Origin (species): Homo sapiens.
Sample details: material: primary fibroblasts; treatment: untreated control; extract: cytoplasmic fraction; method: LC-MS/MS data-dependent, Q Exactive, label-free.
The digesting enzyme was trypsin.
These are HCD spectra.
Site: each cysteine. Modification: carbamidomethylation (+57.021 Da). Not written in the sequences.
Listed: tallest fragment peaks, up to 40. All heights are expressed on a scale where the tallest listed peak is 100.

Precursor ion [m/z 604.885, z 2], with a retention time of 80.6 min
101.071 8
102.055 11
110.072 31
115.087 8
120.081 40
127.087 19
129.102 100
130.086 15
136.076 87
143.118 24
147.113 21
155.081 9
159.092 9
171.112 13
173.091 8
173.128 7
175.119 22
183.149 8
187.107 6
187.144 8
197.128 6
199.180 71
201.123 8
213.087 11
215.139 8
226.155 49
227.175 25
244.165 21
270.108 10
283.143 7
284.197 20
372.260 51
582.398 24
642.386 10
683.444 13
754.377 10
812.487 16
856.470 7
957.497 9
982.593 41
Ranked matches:
  LLGIETPLPKK (very strong)
Mods: none
Elemental formula: C57H101N13O15
Calculated mass: 1207.7540 Da
Bonds covered: 7 of 10
Source protein: Intercellular adhesion molecule 1 (ICAM1, P05362)
Protein's organism: Homo sapiens
Neutral mass: 1207.755 Da
Order taken from the database: P7-L8, P9-K10
Annotation: 102.055 is immonium E | 129.102 is y1-H2O | 130.086 is y1-NH3 | 147.113 is y1 | 199.180 is a2 | 227.175 is b2 | 284.197 is b3 | 372.260 is y3 | 582.398 is y5 | 683.444 is y6 | 812.487 is y7 | 982.593 is y9